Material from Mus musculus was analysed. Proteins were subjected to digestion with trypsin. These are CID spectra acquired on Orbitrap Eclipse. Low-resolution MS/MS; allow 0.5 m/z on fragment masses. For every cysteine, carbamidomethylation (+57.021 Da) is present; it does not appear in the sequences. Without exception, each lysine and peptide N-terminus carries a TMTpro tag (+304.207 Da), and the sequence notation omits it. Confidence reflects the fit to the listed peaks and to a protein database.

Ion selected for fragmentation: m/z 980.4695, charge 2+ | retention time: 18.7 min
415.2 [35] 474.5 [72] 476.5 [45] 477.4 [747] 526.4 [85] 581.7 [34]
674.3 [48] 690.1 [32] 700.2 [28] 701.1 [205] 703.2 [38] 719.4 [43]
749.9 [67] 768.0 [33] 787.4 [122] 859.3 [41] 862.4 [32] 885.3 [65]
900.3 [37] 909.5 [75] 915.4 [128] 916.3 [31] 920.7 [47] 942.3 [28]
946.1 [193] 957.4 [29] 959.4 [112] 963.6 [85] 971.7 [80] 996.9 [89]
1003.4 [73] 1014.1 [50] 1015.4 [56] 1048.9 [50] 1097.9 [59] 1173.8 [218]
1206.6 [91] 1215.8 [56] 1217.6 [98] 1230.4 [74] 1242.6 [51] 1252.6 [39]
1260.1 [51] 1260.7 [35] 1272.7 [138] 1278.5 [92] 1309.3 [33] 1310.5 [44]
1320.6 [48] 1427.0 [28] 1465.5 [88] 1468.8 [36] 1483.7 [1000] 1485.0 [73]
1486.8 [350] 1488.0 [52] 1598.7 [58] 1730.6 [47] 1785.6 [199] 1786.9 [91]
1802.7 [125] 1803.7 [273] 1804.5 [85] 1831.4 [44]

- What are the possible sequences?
  GDGPGGGGSGGLSPEPSDR
Est. probability: 99%
Close rivals: none close

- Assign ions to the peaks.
  474.5,y4+
477.4,b2+
787.4,y7+
957.4,y9+
971.7,precursor-H2O++
1003.4,b10+
1173.8,b12+
1215.8,y13+
1242.6,b13-H2O+
1260.7,b13+
1272.7,y14+
1468.8,b15-H2O+
1483.7,y17+
1486.8,b15+
1488.0,b15+ isotope
1598.7,y18+
1785.6,b18+

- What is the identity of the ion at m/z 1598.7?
  It is y18+ at m/z 1598.7: the last 18 residues (DGPGGGGSGGLSPEPSDR), charge 1+.

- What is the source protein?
  Starch-binding domain-containing protein 1 (Stbd1, Q8C7E7), residues 52 to 70.

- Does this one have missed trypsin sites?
  It has none.